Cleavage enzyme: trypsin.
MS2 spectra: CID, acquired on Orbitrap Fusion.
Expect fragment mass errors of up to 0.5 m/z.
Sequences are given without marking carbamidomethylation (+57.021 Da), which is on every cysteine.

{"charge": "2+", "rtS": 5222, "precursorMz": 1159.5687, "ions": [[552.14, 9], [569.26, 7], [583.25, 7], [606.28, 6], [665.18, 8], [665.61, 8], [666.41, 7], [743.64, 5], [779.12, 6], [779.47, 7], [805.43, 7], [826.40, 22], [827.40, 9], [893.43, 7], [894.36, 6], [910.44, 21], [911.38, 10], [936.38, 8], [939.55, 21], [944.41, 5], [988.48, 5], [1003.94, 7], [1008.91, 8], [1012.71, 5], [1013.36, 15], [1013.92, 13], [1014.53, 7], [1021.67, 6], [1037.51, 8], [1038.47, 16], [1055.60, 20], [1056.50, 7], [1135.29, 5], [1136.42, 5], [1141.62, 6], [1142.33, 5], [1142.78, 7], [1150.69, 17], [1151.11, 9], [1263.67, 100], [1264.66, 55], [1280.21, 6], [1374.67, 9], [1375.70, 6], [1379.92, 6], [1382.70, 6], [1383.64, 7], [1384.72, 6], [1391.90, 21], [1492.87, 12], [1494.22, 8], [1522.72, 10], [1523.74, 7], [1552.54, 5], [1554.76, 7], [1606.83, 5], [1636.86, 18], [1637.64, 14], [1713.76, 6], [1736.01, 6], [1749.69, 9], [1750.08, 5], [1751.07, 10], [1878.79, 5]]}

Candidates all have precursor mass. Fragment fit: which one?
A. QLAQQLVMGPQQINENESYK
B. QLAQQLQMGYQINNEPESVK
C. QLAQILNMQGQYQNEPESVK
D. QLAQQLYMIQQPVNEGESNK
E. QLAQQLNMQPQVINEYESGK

(E)

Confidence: confident
Matched peaks: 583.25: y5; 826.40: y7; 1263.67: y11; 1391.90: y12; 1522.72: y13; 1636.86: y14; 569.26: b5; 1055.60: b9; 1492.87: b13; 1606.83: b14; 1736.01: b15; 1374.67: y12-NH3; 779.47: b7-NH3; 910.44: b8-NH3; 1037.51: b9-H2O; 939.55: y8 or y16++; 1038.47: y9 or b9-NH3; 1150.69: parent-H2O++; 827.40: y7 13C; 911.38: b8-NH3 13C; 1056.50: b9 13C; 1264.66: y11 13C; 1375.70: y12-NH3 13C; 1523.74: y13 13C